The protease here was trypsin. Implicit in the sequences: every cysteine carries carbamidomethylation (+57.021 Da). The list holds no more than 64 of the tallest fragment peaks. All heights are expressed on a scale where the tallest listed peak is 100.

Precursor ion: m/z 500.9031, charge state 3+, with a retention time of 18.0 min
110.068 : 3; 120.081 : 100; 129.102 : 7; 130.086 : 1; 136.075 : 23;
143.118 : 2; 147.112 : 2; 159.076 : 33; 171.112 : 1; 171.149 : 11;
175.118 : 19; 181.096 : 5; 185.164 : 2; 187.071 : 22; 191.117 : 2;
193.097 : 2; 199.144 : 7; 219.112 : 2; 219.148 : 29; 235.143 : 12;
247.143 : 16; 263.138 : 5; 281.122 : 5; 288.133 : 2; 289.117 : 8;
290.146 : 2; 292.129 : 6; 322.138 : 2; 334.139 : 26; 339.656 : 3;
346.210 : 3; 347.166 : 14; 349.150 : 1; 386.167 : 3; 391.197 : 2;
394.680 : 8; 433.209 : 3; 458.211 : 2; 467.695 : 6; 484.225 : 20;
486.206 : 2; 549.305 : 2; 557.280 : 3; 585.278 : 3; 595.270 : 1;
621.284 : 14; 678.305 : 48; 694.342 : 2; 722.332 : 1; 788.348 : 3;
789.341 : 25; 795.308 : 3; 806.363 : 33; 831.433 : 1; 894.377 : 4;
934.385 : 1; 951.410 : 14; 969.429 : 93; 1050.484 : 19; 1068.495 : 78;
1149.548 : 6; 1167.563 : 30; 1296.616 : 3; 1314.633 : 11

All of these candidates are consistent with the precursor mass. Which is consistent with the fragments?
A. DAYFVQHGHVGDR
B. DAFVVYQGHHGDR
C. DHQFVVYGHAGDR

Answer: B (DAFVVYQGHHGDR). Tally of matched b and y ions: 5 for A, 15 for B and 3 for C.

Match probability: 99%
Identified fragments:
immonium F: 120.081
y8: 969.429
y9: 1068.495
y6: 678.305
y7: 806.363
a2: 159.076
y10: 1167.563
internal-FV-28: 219.148
b3: 334.139
y7-17: 789.341
immonium Y: 136.075
b2: 187.071
y4: 484.225
y9-18: 1050.484
y1: 175.118
internal-FV: 247.143
y3: 347.166
y5: 621.284
y8-18: 951.410
internal-VY-28: 235.143
internal-VV-28: 171.149
y11: 1314.633
y7-18^2: 394.680
internal-VV: 199.144
internal-YQ: 292.129
y10-18: 1149.548
internal-VY: 263.138
y6^2: 339.656
b4: 433.209
y11-18: 1296.616
internal-FVV: 346.210
y7-18: 788.348
internal-AF-28: 191.117
internal-AF: 219.112
internal-YQGH: 486.206
internal-VYQ: 391.197
y2: 290.146
internal-YQG: 349.150